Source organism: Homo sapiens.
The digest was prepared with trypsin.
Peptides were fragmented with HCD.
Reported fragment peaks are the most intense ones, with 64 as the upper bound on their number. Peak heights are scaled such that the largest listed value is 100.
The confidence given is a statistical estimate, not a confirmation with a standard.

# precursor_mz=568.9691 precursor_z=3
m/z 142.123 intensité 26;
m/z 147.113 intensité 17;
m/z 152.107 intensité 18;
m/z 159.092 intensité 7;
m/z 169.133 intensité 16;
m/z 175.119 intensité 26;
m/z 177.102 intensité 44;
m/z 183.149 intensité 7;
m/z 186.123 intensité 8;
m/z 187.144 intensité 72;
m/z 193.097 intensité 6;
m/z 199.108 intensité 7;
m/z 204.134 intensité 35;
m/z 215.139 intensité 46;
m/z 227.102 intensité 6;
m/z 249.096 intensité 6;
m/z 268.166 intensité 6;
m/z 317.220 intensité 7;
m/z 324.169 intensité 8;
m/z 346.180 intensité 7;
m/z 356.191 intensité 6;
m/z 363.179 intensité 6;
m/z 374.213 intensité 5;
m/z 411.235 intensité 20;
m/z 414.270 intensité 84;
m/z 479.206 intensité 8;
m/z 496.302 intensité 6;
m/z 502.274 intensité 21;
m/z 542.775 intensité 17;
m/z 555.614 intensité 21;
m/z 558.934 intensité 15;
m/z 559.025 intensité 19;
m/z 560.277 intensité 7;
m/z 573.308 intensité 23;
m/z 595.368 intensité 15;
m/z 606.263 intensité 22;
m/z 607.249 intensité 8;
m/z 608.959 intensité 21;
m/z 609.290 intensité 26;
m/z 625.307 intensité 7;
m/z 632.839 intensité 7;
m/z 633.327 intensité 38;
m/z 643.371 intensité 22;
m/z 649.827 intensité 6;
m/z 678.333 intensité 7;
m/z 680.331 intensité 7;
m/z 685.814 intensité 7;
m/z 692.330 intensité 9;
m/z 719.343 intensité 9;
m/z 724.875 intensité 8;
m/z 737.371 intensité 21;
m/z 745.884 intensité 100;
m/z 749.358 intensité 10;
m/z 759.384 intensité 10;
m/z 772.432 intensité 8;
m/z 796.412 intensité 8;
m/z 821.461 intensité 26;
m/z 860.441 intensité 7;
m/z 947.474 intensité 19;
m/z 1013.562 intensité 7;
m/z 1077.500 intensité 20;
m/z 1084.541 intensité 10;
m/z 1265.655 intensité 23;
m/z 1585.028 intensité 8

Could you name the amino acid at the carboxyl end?
Lysine, i.e. K.

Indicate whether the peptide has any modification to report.
Yes. Modification list: deamidation on Q9.

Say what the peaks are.
| m/z | ion |
|---|---|
| 147.113 | y1 +K |
| 204.134 | y2 +G |
| 317.220 | y3 +L |
| 414.270 | y4 +P |
| 643.371 | y6 +TQ |
| 772.432 | y7 +Q(+0.98) |
| 1013.562 | y9 +QI |
| 1265.655 | y11 +HD |
| 633.327 | y11(2+) |
| 745.884 | y13(2+) +PQ |
| 796.412 | y14(2+) +T |
| 215.139 | b2 +LT |
| 692.330 | b6 |
| 186.123 | y2-H2O |
| 737.371 | y13-NH3(2+) |
| 560.277 | b5-NH3 |
| 187.144 | a2 |
| 199.108 | int(TP) |
| 268.166 | int(PLG) |
| 363.179 | int(PQH) |
| 606.263 | int(PQHDQ) |
| 719.343 | int(PQHDQI) |

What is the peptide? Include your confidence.
1) LTPQHDQIQ(+0.98)TQPLGK (confidence 90%)
2) LTPQHDQ(+0.98)IQTQPLGK (confidence 5%)

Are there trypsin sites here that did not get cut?
No site was missed.